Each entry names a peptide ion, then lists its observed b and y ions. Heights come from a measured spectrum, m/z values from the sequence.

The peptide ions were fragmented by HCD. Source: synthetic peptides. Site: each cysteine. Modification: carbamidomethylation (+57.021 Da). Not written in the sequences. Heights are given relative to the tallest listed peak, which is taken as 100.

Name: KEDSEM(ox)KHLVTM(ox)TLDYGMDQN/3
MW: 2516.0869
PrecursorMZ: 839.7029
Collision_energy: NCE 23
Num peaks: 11
133.061 100 y1
261.119 20 y2
376.146 18 y3
607.298 23 b10^2
827.366 14 y14^2
895.919 54 b15^2
977.450 41 b16^2
1005.961 42 b17^2
1071.481 61 b18^2
1128.995 48 b19^2
1193.024 26 b20^2

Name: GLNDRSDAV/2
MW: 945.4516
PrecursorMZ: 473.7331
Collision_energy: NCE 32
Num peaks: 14
118.086 24 y1
171.113 15 b2
189.123 9 y2
285.156 1 b3
379.675 1 b7^2
388.680 1 y7^2
415.194 1 b8^2
445.222 1 y8^2
547.283 9 y5
556.284 3 b5
662.310 18 y6
758.343 61 b7
776.353 100 y7
829.380 31 b8

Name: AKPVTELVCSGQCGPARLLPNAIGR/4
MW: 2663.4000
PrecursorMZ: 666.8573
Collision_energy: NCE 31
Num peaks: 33
175.119 18 y1
200.139 19 b2
232.140 3 y2
249.158 11 b5^2
314.182 20 y6^2
370.221 8 b7^2
396.261 3 b4
416.262 4 y4
499.771 3 b9^2
508.281 4 y14^3
527.288 7 y15^3
530.305 5 y5
589.362 15 y11^2
604.635 5 b17^3
609.642 10 y17^3
617.873 55 y12^2
626.351 26 b6
627.357 85 y6
635.827 5 b12^2
697.888 91 y13^2
723.374 5 y20^3
739.435 50 b7
740.441 18 y7
761.917 28 y14^2
790.428 60 y15^2
822.430 32 y23^3
833.944 100 y16^2
838.503 22 b8
906.448 14 b17^2
913.959 96 y17^2
962.990 6 b18^2
963.493 20 y18^2
998.534 9 b9